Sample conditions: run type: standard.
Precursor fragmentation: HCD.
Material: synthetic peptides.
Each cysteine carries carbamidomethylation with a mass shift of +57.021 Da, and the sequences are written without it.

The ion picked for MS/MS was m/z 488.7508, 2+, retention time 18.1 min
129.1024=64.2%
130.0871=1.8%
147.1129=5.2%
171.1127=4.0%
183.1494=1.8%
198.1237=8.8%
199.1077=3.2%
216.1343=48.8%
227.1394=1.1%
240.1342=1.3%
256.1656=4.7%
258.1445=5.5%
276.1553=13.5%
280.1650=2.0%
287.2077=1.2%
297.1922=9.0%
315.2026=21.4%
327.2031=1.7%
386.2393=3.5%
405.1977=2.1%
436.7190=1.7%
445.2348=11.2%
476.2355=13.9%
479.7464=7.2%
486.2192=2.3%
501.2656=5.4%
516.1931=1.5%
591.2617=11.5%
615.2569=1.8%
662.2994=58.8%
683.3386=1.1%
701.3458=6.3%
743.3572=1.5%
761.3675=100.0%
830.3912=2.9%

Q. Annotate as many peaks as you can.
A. 147.1129 y1+, 276.1553 y2+, 405.1977 y3+, 476.2355 y4+, 591.2617 y5+, 662.2994 y6+, 761.3675 y7+, 445.2348 y8++, 216.1343 b2+, 315.2026 b3+, 386.2393 b4+, 501.2656 b5+, 701.3458 b7+, 830.3912 b8+, 129.1024 y1-H2O+, 130.0871 y1-NH3+, 258.1445 y2-H2O+, 743.3572 y7-H2O+, 436.7190 y8-NH3++, 198.1237 b2-H2O+, 199.1077 b2-NH3+, 297.1922 b3-H2O+, 683.3386 b7-H2O+, 287.2077 a3+, 479.7464 precursor-H2O++, 171.1127 internal-VA

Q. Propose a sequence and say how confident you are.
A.
* SKVADAEEK - 0.99

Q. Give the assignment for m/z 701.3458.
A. The peak at m/z 701.3458 is b7+: the first 7 residues (SKVADAE), charge 1+.

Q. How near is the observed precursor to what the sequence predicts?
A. Theory gives m/z 488.7509; the error is then -0.2 ppm.

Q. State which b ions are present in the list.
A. b2, b3, b4, b5, b7 and b8.

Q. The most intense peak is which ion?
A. The peak at m/z 761.3675 is the ion y7+, which here means the last 7 residues (VADAEEK), charge 1+.